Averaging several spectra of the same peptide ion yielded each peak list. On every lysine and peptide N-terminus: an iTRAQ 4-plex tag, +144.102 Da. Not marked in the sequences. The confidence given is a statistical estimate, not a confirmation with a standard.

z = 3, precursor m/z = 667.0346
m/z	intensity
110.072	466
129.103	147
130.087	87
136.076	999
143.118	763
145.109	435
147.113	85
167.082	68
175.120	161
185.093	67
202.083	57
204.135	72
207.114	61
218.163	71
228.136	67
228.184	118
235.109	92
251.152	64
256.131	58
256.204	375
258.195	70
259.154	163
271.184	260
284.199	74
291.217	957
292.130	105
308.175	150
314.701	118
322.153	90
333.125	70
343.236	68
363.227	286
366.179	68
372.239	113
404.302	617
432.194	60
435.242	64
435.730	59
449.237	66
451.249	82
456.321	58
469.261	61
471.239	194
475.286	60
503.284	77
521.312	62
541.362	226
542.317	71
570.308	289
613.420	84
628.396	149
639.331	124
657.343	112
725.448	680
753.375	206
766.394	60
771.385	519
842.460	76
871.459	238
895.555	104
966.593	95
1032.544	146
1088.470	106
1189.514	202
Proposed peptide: YYVSNVYAGLPSHLK (0.99)
Mods: only the fixed ones
Formula: C89[13C]6H143N21[15N]2O24
Theoretical neutral mass: 1998.0818 Da
Matched intensity: 66%
Bonds covered: 12 of 14
Fragment ions:
imm(H): 110.072
imm(Y): 136.076
cleaved tag: 145.109
PS-H2O internal: 167.082
PS internal: 185.093
SN internal: 202.083
YA-CO internal: 207.114
YA internal: 235.109
HL internal: 251.152
y(3) 2+: 271.184
y(1): 291.217
YAG internal: 292.130
b(1): 308.175
y(4) 2+: 314.701
PSH internal: 322.153
y(5) 2+: 363.227
y(2): 404.302
LPSH internal: 435.242
b(2): 471.239
y(8)-NH3 2+: 475.286
y(3): 541.362
a(3): 542.317
b(3): 570.308
y(4): 628.396
b(4)-H2O: 639.331
b(4): 657.343
y(5): 725.448
b(5)-H2O: 753.375
b(5): 771.385
y(7): 895.555
y(8): 966.593

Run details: The sample was obtained from Plasmodium falciparum. Fragmentation used: HCD.